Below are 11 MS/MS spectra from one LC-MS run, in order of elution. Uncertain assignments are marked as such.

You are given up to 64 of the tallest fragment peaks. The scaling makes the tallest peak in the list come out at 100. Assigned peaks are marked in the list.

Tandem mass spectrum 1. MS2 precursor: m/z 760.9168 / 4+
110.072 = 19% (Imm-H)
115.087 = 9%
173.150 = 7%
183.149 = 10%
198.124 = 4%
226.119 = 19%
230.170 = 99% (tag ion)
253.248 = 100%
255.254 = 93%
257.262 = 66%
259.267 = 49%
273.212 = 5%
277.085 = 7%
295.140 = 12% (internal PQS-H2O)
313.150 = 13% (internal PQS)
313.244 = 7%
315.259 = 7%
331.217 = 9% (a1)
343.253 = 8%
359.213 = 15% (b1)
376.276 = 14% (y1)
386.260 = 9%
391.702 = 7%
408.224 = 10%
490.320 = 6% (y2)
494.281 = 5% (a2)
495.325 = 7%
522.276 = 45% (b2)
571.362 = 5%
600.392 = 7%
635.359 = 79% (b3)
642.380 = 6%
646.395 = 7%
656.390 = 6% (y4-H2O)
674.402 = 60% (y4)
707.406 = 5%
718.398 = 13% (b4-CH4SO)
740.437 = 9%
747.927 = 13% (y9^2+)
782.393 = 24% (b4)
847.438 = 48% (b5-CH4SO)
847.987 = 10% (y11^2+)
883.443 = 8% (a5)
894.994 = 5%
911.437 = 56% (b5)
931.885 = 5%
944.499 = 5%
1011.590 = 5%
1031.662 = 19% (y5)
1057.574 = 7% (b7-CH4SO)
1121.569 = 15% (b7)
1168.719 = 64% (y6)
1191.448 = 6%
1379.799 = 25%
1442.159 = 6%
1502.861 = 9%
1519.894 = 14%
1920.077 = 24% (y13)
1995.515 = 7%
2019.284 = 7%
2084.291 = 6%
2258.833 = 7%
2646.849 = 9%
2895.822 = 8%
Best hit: [TMT6plex]-EYLM[Oxidation]EPLPQSIN[Deamidated]PNHK[TMT6plex]PSNK[TMT6plex], probability 70%; [TMT6plex]-EYLM[Oxidation]EPLPQSINPN[Deamidated]HK[TMT6plex]PSNK[TMT6plex], probability 25%
Source protein: NADPH-dependent aldehyde reductase 1 (KIW84_040221, A0A9D4X4R2); Organism: Pisum sativum

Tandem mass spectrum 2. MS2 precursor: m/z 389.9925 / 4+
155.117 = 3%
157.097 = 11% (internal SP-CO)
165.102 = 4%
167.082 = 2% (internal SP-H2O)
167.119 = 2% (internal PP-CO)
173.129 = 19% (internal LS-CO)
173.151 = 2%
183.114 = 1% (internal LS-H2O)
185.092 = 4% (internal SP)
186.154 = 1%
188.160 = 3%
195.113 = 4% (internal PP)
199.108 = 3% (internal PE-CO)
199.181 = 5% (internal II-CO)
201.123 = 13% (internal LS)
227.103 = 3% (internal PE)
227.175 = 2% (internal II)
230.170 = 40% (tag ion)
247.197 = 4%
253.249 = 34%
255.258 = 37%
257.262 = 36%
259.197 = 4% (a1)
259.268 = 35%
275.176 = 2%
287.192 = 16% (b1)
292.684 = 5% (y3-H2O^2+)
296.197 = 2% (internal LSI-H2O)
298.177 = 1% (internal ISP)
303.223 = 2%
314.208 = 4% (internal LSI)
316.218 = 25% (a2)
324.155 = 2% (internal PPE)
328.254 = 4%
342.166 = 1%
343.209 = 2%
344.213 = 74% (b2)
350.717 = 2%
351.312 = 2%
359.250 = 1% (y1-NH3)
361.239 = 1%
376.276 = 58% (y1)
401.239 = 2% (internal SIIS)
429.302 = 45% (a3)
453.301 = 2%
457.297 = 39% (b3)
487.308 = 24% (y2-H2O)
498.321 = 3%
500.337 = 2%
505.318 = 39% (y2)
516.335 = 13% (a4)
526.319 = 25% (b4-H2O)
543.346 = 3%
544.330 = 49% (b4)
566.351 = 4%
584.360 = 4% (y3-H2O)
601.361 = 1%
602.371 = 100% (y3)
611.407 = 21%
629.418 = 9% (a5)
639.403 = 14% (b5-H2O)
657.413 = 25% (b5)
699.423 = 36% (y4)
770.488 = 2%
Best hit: [TMT6plex]-GGLSIISPPEK[TMT6plex] with an M+1 precursor, probability 99%
PTMs: a TMT 6/10/11-plex tag on the N-terminus and a TMT 6/10/11-plex tag on K11

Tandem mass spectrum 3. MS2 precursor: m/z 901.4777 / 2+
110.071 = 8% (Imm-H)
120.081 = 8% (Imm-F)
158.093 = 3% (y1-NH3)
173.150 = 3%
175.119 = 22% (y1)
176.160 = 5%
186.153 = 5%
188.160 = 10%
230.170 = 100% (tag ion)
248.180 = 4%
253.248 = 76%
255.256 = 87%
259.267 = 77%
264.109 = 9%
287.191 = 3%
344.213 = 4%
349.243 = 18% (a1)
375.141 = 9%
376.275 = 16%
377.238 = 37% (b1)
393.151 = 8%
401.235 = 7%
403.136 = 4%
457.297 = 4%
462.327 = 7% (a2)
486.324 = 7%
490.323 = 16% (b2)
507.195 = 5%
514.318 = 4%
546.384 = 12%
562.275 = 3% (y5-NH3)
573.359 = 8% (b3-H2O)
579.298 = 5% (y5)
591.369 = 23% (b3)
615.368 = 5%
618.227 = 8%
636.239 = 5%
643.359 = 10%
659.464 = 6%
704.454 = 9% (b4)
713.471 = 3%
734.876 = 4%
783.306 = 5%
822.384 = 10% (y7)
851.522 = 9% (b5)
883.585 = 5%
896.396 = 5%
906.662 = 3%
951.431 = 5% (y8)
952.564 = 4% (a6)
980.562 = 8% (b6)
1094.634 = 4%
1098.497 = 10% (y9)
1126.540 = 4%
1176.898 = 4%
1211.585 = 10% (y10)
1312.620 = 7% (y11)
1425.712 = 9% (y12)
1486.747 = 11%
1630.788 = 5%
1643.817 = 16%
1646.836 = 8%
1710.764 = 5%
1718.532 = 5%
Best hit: [TMT6plex]-FLTLFENEN[Ammonia-loss]GHIR, probability 70%

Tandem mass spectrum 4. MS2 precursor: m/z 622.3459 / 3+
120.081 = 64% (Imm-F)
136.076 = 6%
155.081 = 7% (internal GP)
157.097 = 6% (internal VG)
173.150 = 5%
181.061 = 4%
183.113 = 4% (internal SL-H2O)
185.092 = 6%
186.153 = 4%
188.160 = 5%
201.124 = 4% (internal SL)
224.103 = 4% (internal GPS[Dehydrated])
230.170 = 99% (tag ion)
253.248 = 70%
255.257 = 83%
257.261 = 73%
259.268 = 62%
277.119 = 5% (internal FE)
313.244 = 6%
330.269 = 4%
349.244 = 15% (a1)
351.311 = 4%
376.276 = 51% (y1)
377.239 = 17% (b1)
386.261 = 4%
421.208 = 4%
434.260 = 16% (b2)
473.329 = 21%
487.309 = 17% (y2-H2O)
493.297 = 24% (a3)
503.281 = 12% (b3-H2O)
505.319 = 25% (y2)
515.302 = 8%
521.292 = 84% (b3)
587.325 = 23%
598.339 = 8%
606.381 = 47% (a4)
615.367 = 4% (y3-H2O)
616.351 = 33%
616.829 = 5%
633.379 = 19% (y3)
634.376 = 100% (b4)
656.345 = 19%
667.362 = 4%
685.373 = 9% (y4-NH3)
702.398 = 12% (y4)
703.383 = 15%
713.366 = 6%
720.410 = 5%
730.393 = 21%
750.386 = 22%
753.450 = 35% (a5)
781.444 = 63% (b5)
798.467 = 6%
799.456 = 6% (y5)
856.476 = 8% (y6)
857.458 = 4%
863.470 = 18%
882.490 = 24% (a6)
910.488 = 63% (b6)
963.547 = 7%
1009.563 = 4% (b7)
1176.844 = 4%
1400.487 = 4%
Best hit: [TMT6plex]-FGSLFEVGPS[Dehydrated]QEK[TMT6plex], probability 80%

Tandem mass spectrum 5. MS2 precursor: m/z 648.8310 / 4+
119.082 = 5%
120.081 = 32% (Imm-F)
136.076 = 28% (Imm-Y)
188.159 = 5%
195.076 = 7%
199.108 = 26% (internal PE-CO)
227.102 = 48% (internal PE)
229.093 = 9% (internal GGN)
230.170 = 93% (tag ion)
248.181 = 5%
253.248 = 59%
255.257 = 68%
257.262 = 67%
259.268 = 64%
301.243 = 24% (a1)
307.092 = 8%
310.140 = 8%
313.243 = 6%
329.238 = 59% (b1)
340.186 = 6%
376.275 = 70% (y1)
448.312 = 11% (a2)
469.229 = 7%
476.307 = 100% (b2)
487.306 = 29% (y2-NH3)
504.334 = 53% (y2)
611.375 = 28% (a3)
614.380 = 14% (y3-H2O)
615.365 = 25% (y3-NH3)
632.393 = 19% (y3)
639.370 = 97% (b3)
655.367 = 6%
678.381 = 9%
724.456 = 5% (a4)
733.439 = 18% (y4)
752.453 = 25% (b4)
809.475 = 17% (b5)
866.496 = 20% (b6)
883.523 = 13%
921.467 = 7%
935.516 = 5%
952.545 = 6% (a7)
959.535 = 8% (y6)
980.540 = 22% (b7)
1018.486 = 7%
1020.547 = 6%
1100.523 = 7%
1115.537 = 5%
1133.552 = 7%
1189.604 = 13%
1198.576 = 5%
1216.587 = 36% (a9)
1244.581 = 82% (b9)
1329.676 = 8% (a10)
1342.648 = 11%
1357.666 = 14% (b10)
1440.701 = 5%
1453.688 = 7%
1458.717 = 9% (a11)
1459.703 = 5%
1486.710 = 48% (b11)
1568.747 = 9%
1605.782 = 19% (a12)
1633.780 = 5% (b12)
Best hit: [TMT6plex]-VFYLGGNPEIEFPETQQK[TMT6plex], carrying a calcium ion in place of two protons (+37.947 Da) at an undetermined site, probability 90%

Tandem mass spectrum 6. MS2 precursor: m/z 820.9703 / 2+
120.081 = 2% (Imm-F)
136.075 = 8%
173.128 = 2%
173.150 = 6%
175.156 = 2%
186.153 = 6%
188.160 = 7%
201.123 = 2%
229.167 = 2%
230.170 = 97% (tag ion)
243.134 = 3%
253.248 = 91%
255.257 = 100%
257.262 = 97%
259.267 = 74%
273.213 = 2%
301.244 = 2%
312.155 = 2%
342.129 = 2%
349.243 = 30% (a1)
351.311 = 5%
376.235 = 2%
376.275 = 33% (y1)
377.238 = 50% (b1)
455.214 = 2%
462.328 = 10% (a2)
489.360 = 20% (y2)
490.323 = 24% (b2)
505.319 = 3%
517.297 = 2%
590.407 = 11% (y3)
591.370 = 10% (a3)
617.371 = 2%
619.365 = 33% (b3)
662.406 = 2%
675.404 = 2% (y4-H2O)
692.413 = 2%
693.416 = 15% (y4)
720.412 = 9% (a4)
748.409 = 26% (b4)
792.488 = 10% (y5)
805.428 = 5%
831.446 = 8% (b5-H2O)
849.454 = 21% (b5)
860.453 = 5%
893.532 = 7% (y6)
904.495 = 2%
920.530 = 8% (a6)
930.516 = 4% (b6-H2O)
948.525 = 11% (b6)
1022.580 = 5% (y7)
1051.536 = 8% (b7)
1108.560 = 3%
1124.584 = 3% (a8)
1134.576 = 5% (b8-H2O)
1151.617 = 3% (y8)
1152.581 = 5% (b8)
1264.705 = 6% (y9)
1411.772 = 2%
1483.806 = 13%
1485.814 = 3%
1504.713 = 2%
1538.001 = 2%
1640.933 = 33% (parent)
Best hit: [+229.1629]-FLEETVCTLK[+229.1629], probability 90%

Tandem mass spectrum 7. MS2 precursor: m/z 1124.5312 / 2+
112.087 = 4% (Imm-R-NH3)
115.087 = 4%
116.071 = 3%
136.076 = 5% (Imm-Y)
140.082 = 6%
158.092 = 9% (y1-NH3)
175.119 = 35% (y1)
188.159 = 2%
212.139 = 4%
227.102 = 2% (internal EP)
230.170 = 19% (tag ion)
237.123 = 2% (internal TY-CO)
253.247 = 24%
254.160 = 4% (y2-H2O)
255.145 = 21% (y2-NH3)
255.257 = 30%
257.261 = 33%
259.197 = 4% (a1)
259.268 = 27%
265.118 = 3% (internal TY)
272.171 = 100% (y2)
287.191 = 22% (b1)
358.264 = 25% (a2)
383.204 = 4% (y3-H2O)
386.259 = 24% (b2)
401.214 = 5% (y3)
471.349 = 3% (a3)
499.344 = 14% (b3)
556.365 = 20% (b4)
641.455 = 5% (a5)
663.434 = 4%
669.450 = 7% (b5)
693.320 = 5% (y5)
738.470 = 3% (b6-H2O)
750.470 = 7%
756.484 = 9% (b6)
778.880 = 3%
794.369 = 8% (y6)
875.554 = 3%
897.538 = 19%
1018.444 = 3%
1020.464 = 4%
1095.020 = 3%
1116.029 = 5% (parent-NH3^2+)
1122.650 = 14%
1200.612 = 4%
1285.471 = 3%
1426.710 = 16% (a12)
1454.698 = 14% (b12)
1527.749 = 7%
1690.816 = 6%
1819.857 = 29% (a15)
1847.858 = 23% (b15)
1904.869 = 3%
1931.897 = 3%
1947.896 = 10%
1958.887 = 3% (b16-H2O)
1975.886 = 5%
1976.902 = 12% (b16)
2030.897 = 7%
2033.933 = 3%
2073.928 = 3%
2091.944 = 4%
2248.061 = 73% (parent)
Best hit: [TMT6plex]-GVLGLSFPGC[Methylthio]PETYEEPR with a sodium ion in place of a proton (+21.982 Da); the site is not settled, probability 40%

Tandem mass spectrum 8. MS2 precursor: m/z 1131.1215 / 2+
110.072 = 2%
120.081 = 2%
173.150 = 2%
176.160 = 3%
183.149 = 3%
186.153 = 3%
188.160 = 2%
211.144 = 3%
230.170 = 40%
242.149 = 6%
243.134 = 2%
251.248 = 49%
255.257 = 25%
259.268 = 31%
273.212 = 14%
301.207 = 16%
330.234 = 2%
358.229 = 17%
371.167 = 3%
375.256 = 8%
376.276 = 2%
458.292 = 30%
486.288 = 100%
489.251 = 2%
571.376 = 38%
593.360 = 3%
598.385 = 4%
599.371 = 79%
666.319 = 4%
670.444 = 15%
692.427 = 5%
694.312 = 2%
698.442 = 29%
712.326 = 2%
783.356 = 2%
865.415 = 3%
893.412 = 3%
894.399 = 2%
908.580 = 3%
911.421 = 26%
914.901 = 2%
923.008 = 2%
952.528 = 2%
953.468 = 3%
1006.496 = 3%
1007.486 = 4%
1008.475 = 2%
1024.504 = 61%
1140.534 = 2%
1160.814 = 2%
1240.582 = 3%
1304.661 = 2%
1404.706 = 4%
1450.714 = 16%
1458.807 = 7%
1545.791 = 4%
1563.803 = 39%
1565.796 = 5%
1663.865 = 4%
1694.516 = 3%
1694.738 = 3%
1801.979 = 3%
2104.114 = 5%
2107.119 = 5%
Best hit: no peptide assigned

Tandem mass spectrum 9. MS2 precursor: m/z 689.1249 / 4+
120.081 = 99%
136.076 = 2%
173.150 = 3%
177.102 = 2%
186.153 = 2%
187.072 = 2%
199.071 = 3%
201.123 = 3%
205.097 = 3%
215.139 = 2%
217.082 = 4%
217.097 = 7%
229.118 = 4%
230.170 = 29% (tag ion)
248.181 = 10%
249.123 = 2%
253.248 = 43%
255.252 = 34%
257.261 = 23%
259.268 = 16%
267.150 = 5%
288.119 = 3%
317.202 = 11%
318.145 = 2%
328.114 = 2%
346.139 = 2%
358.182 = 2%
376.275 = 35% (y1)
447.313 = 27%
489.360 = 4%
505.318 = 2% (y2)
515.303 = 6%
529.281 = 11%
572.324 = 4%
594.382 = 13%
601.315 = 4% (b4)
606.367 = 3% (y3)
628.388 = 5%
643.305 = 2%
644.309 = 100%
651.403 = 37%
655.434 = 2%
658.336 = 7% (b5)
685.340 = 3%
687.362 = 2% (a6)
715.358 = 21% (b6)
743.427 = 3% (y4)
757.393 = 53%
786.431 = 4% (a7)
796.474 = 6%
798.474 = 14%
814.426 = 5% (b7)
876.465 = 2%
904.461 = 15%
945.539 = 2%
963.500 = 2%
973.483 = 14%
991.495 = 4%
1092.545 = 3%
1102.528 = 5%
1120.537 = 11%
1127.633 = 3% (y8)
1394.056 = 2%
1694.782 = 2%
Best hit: [TMT6plex]-GQDAGGVLDAIGETIAEIAHTT[Formyl]K[TMT6plex], probability 35%

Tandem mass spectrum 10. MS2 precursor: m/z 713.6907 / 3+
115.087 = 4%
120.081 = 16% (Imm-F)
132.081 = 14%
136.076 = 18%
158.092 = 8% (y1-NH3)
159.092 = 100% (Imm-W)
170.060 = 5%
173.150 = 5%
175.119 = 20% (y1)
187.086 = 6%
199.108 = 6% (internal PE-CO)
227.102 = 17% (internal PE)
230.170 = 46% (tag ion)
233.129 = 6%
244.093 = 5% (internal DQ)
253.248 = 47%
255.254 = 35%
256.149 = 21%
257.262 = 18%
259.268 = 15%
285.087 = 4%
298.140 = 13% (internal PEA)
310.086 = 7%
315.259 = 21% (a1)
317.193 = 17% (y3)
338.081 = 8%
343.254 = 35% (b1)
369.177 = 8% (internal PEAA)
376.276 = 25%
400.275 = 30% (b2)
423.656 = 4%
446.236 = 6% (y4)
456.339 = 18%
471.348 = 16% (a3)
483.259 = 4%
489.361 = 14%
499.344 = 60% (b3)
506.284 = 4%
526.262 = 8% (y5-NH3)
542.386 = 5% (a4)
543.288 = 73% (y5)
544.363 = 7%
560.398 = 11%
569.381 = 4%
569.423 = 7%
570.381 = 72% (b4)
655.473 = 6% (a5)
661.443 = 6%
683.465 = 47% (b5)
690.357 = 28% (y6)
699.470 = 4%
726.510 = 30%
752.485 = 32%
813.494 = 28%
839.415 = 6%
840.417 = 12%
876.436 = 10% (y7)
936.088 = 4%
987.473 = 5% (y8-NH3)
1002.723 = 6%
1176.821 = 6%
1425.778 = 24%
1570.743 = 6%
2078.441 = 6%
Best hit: [+229.1629]-IGVAIC[+45.9877]WDQWFPEAAR with an M+2 precursor, probability 90%

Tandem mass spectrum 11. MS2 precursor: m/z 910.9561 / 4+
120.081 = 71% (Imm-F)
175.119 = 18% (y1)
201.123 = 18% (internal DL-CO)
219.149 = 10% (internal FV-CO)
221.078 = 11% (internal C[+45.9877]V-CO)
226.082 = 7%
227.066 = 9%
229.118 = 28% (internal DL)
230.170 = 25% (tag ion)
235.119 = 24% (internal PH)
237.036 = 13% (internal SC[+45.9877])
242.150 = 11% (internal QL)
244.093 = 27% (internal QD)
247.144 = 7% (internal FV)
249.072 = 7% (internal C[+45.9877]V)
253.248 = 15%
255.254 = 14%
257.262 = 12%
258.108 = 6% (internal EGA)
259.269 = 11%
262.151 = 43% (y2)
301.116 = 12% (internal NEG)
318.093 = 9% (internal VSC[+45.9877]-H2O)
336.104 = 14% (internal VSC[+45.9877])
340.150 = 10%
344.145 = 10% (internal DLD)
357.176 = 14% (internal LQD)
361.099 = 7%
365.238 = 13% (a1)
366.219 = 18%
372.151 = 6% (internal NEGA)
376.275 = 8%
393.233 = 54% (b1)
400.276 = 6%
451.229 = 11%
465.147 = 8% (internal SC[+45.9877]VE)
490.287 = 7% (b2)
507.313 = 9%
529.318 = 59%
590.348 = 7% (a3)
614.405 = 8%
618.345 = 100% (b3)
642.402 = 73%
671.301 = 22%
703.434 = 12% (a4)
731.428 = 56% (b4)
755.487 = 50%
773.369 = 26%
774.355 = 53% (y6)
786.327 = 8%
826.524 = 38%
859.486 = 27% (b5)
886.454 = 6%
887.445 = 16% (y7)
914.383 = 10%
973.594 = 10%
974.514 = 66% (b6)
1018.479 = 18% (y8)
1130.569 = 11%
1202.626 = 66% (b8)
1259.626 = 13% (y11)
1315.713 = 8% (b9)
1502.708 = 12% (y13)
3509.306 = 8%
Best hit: [+229.1629]-YPQLQDLDLFVSC[+45.9877]VEINEGALMLPHYN[+0.9840]SR, probability 90%

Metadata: The sample material stems from Lathyrus oleraceus subsp. oleraceus. The sample: material: seed protein isolate. The digestion used trypsin. The peptides were measured on Q Exactive.